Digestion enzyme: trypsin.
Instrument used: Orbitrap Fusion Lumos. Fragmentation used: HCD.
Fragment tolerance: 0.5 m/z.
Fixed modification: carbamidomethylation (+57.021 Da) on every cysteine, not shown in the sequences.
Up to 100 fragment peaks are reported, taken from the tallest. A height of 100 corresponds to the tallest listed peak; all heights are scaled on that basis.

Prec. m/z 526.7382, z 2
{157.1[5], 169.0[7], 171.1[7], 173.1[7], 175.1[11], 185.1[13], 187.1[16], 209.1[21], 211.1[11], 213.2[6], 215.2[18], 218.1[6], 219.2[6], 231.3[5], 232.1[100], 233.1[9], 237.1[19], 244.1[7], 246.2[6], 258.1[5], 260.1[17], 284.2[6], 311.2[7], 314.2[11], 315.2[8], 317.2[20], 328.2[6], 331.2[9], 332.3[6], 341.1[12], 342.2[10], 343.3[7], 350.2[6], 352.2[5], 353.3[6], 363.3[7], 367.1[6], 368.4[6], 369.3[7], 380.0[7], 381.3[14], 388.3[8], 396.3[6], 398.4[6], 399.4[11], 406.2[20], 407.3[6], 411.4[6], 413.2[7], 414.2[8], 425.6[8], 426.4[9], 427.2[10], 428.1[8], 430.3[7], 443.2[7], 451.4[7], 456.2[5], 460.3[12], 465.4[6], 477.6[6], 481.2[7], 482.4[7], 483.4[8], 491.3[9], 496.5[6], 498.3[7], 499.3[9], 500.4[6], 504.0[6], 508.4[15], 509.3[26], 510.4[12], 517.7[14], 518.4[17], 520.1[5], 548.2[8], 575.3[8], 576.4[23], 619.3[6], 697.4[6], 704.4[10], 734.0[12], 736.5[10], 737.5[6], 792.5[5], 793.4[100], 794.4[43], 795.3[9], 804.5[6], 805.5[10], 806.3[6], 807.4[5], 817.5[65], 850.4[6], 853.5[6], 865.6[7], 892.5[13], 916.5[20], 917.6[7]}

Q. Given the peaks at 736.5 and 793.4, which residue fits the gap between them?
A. Gap: 56.9 | Match: glycine (G) | Residue mass: 57.0

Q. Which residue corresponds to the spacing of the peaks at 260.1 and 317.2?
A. The peaks are 57.1 apart, matching glycine (G) with residue mass 57.0.

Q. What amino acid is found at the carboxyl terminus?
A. Residue: lysine (K).

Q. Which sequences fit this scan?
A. {"CVGCGICVK": 0.95}

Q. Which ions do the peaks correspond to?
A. 232.1 [a2]; 246.2 [y2]; 260.1 [b2]; 317.2 [b3]; 406.2 [y3]; 407.3 [y3 M+1]; 517.7 [p-18(2+)]; 576.4 [y5]; 619.3 [a6]; 736.5 [y6]; 737.5 [y6 M+1]; 793.4 [y7]; 794.4 [y7 M+1]; 892.5 [y8]